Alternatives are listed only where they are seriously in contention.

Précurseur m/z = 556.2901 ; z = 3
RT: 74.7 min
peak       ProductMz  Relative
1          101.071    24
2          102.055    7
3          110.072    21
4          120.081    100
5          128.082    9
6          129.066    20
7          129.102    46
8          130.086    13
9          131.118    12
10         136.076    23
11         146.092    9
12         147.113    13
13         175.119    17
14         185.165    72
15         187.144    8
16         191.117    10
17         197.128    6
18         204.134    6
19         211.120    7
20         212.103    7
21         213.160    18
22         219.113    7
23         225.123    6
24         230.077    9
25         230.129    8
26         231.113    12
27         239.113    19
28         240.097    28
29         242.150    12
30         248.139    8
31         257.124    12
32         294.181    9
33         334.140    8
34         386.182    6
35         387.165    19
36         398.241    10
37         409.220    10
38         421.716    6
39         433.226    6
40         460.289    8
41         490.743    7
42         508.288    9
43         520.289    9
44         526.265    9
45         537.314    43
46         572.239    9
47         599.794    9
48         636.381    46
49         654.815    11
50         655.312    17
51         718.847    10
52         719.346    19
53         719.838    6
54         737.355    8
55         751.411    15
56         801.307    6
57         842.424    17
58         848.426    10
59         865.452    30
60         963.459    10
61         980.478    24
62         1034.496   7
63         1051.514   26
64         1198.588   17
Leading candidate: VLQQFADNDVSRFK (prob. 99%)
Mods: none; Theoretical neutral mass: 1665.8475 Da; Precursor error: +0.6 ppm; Protein match: Peroxisomal multifunctional enzyme type 2 (HSD17B4, P51659); Organism: Homo sapiens; Precursor neutral mass: 1665.848 Da; Residues the ladder does not order: V1-L2, S11-R12
Peak annotations:
- 101.071: immonium Q
- 120.081: immonium F
- 129.102: y(1)-H2O
- 130.086: y(1)-NH3
- 147.113: y(1)
- 185.165: a(2)
- 191.117: internal FA-CO
- 213.160: b(2)
- 219.113: internal FA
- 230.077: internal DN
- 242.150: internal LQ
- 257.124: internal QQ
- 294.181: y(2)
- 334.140: internal FAD
- 433.226: y(7)(2+)
- 490.743: y(8)(2+)
- 520.289: y(4)-NH3
- 526.265: y(9)(2+)
- 537.314: y(4)
- 599.794: y(10)(2+)
- 636.381: y(5)
- 654.815: y(11)-H2O(2+)
- 655.312: y(11)-NH3(2+)
- 718.847: y(12)-H2O(2+)
- 719.346: y(12)-NH3(2+)
- 751.411: y(6)
- 848.426: y(7)-NH3
- 865.452: y(7)
- 963.459: y(8)-NH3
- 980.478: y(8)
- 1034.496: y(9)-NH3
- 1051.514: y(9)
- 1198.588: y(10)

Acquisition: Species: Homo sapiens. The sample: material: fibroblast cells; treatment: interleukin 1-beta; extract: nuclear protein fraction; method: data-dependent LC-MS/MS, Q Exactive, label-free. Proteins were cut into peptides with trypsin. Fragmentation was done with HCD.